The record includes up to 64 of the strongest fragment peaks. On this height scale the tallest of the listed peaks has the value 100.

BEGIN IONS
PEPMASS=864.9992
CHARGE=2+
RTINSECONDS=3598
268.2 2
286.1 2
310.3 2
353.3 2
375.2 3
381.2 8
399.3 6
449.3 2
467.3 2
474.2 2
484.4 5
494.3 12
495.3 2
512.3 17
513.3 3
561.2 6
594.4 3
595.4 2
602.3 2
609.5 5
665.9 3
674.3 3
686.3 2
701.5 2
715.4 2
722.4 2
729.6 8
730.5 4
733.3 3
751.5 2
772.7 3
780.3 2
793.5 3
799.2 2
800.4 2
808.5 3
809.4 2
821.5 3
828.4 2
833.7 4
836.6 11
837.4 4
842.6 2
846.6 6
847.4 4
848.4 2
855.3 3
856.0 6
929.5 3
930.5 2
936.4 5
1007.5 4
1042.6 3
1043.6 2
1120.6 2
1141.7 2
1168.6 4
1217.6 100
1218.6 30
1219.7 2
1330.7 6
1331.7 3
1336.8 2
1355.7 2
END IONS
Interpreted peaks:
375.2	y3
474.2	y4
561.2	y5
674.3	y6
821.5	y7
936.4	y8
1007.5	y9
1217.6	y11
1330.7	y12
665.9	y12++
399.3	b4
512.3	b5
722.4	b7
793.5	b8
1168.6	b11
268.2	b3-H2O
381.2	b4-H2O
494.3	b5-H2O
1336.8	b13-H2O
484.4	a5
856.0	prec-H2O++
495.3	b5-H2O isotope
513.3	b5 isotope
1218.6	y11 isotope
1331.7	y12 isotope
Candidates, best first:
  ALTLLPIADFLSVAER, 0.99
Calculated mass: 1727.9822 Da
Precursor mass error: +1.0 ppm
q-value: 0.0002

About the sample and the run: Experimental condition: run type: standard; material: synthetic tryptic peptide pool. Acquired on Orbitrap Fusion ETD with CID. Fragment m/z values are accurate only to about 0.5. Origin: chemical peptide synthesis.